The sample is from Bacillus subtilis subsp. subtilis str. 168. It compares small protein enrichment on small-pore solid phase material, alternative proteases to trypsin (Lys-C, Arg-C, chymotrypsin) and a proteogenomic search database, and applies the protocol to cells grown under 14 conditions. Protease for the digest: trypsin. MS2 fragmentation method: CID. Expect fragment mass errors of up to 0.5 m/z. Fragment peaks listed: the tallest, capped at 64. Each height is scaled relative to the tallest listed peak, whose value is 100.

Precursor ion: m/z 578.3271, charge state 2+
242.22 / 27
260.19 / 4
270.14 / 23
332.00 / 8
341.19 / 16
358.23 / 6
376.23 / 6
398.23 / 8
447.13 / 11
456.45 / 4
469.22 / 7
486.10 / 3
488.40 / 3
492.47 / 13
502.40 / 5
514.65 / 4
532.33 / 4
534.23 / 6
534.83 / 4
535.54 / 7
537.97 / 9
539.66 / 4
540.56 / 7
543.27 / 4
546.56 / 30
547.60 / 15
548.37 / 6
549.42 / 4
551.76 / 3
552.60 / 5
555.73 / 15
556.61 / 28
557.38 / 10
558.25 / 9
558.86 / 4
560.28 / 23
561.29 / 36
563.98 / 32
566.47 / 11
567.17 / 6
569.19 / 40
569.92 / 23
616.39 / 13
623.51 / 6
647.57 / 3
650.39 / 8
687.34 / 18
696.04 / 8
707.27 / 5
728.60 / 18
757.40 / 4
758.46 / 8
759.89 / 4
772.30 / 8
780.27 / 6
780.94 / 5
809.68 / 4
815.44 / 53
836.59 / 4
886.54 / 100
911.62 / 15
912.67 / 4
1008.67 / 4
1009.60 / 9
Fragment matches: 260.19 -> y2 +LK | 502.40 -> y4 +NQ | 616.39 -> y5 +N | 687.34 -> y6 +A | 758.46 -> y7 +A | 815.44 -> y8 +G | 886.54 -> y9 +A | 270.14 -> b2 +[Carbamidomethyl]-VI | 341.19 -> b3 +A | 398.23 -> b4 +G | 469.22 -> b5 +A | 1009.60 -> b10 | 242.22 -> a2 or y2-H2O | 569.19 -> parent-H2O 2+
Interpretation: [Carbamidomethyl]-VIAGAANNQLK
Confidence: 70%
Lower-ranked matches: anything else (30%)
Measured neutral mass: 1154.640 Da